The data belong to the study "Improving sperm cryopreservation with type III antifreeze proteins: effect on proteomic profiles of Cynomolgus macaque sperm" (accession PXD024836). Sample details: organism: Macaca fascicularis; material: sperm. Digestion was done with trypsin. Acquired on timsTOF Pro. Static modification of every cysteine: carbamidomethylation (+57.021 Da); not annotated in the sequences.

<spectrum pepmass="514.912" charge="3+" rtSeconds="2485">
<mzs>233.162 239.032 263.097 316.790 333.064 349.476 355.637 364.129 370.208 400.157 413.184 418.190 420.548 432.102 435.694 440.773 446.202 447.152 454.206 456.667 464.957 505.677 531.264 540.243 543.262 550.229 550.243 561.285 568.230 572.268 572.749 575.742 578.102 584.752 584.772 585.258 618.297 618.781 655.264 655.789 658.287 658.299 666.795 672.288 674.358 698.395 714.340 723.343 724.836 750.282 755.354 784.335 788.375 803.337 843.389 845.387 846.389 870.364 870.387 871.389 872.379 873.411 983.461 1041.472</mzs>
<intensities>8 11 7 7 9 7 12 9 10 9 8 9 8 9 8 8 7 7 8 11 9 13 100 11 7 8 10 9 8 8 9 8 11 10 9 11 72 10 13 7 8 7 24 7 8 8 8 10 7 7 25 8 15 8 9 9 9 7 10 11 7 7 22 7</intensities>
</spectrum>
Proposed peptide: PLFDSLDHSPQMR
Confidence: secure, 99%
Could also be: -
PTMs: none | Formula: C67H103N19O21S | Cleavages seen: 7 of 12 | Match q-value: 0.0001 | Observed mass: 1541.714 Da | Peptide ends: one end was not made by the enzyme
Fragment matches:
531.264 y(4)
618.297 y(5)
755.354 y(6)
870.387 y(7)
435.694 y(7)²⁺
983.461 y(8)
666.795 y(11)²⁺
723.343 y(12)²⁺
788.375 b(7)
584.752 y(10)-NH3²⁺
658.287 y(11)-NH3²⁺
714.340 y(12)-H2O²⁺
454.206 b(8)-H2O²⁺
585.258 y(10)-NH3²⁺ iso1